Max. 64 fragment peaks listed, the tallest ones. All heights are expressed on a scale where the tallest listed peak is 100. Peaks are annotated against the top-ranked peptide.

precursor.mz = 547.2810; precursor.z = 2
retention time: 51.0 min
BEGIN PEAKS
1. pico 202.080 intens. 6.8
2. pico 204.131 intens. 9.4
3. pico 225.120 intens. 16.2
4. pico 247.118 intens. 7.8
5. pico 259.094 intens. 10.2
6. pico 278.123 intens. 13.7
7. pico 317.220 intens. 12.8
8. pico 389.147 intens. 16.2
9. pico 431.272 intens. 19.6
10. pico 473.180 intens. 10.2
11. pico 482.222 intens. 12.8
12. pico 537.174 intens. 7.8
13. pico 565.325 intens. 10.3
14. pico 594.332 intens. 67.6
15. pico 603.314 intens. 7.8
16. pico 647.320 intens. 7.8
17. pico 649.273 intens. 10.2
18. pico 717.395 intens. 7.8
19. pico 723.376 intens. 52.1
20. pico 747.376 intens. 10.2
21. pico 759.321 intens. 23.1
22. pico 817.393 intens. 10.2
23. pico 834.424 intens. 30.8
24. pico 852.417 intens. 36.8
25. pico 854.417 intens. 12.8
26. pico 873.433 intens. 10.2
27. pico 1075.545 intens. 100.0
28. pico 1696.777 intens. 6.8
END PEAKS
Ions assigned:
204.131  y2
225.120  b2-NH3
259.094  EE internal
317.220  y3
431.272  y4
482.222  b4-H2O
594.332  y5
723.376  y6
759.321  b6-H2O
852.417  y7
Interpretation: QIEEYNIGK
Assignment confidence: 99%
Molecular formula: C48H76N12O17; Mass error: +2.1 ppm; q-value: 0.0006; Measured neutral mass: 1092.547 Da; Residues whose order the peaks leave open: Q1-I2, G8-K9

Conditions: Sample: Xenopus laevis. Recorded for this sample: material: chromatin immunoprecipitate from sperm nuclei replicated in egg extract; extract: formaldehyde cross-linked chromatin immunoprecipitation, in-gel tryptic digest. Proteolysis was carried out with trypsin. Data were collected on TripleTOF 4600.